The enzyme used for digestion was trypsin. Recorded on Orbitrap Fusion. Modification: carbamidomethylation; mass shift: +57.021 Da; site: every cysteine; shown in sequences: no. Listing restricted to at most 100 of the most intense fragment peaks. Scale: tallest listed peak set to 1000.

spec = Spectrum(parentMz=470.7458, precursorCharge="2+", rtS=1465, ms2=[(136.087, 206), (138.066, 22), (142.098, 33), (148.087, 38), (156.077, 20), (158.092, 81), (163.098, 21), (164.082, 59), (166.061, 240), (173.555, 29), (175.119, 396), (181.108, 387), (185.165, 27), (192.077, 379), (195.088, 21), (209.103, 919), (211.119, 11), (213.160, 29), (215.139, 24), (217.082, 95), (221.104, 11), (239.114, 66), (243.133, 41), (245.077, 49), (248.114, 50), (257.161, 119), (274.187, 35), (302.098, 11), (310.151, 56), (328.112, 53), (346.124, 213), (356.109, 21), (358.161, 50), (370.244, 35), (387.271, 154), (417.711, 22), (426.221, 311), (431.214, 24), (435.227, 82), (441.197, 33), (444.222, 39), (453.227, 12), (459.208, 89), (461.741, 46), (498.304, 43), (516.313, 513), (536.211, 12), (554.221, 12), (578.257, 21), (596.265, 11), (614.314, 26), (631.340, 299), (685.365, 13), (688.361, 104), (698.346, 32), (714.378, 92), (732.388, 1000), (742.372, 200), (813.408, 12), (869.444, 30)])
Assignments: 175.119 y1, 274.187 y2, 387.271 y3, 516.313 y4, 631.340 y5, 732.388 y6, 869.444 y7, 435.227 y7(2+), 209.103 b2, 310.151 b3, 554.221 b5, 158.092 y1-NH3, 257.161 y2-NH3, 370.244 y3-NH3, 498.304 y4-H2O, 614.314 y5-NH3, 714.378 y6-H2O, 426.221 y7-H2O(2+), 536.211 b5-H2O, 181.108 a2, 461.741 p-H2O(2+), 185.165 int. LV-CO, 211.119 int. HT-CO, 213.160 int. LV, 215.139 int. EL-CO, 217.082 int. TD, 221.104 int. HT-H2O, 239.114 int. HT, 243.133 int. EL, 245.077 int. DE, 328.112 int. TDE-H2O, 346.124 int. TDE, 358.161 int. DEL, 459.208 int. TDEL
Proposed peptides:
* AHTDELVR: secure, 99%
Intensity explained: 76%
Bonds covered: 7 of 7
Residues the ladder does not order: none